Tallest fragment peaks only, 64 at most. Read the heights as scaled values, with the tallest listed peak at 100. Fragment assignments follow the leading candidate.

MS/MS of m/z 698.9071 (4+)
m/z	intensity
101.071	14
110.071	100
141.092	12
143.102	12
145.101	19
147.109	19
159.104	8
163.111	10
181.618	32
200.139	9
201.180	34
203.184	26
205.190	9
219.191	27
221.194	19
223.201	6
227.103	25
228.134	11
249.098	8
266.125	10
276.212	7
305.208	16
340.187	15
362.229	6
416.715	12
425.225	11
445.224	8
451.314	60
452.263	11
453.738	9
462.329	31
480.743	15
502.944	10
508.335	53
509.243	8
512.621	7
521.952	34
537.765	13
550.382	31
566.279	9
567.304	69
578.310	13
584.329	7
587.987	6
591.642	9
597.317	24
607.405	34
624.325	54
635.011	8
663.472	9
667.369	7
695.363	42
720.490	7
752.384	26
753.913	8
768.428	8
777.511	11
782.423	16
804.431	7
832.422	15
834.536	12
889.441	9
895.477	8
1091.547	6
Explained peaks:
110.071	H immonium
567.304	b2+
451.314	y1+
695.363	b3+
550.382	y2+
597.317	b9+++
832.422	b4+
480.743	b5++
101.071	Q immonium
537.765	b6++
416.715	b4++
777.511	y4+
502.944	b7+++
663.472	y3+
635.011	b10+++
895.477	b9++
753.913	b7++
667.369	a3+
804.431	a4+
Likeliest peptide: [iTRAQ8plex]-FDQHQNK[iTRAQ8plex]PE[Carbamidomethyl]ILNLVK[iTRAQ8plex] (confidence 65%)

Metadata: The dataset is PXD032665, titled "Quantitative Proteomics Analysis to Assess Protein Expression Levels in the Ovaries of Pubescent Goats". Source species: Capra hircus. The sample: strain: Anhui white goat; material: ovary; itraq mix: prepubertal and pubertal ovaries. Proteins were cut into peptides with trypsin. The spectra were recorded on Q Exactive HF.